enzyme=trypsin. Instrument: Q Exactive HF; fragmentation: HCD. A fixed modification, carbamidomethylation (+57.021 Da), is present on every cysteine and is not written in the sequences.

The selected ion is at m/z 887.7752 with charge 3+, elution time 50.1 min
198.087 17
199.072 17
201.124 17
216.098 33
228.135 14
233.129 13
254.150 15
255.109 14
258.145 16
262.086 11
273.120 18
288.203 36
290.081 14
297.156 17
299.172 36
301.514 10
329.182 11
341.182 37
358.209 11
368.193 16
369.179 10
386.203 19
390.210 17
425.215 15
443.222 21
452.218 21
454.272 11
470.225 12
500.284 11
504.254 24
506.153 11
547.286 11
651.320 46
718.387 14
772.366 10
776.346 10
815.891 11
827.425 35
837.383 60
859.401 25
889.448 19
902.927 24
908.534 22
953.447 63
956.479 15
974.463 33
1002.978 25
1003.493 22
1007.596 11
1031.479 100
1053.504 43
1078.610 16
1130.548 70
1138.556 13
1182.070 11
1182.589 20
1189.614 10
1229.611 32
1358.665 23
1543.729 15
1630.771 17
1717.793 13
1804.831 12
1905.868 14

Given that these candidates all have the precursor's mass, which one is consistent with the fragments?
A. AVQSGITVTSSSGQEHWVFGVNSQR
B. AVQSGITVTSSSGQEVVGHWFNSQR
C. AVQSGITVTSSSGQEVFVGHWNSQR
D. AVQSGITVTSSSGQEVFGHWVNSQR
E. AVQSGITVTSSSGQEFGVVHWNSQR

Answer: B, AVQSGITVTSSSGQEVVGHWFNSQR. Matched b and y fragment ions: 21 for A, 25 for B, 22 for C, 22 for D and 21 for E.

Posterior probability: 99%
Peak identities:
* 390.210 = y3 +SQR
* 504.254 = y4 +N
* 651.320 = y5 +F
* 974.463 = y7 +HW
* 1031.479 = y8 +G
* 1130.548 = y9 +V
* 1229.611 = y10 +V
* 1358.665 = y11 +E
* 1543.729 = y13 +GQ
* 772.366 = y13²⁺
* 1630.771 = y14 +S
* 815.891 = y14²⁺
* 1717.793 = y15 +S
* 859.401 = y15²⁺
* 1804.831 = y16 +S
* 902.927 = y16²⁺
* 1905.868 = y17 +T
* 953.447 = y17²⁺
* 1002.978 = y18²⁺ +V
* 1053.504 = y19²⁺ +T
* 1138.556 = y21²⁺ +GI
* 1182.070 = y22²⁺ +S
* 299.172 = b3 +AVQ
* 386.203 = b4 +S
* 443.222 = b5 +G
* 368.193 = b4-H2O
* 369.179 = b4-NH3
* 425.215 = b5-H2O
* 358.209 = a4
* 198.087 = internal QS-H2O
* 201.124 = internal TV
* 216.098 = internal QS
* 228.135 = internal VQ
* 255.109 = internal QSG-H2O
* 258.145 = internal SGI
* 273.120 = internal QSG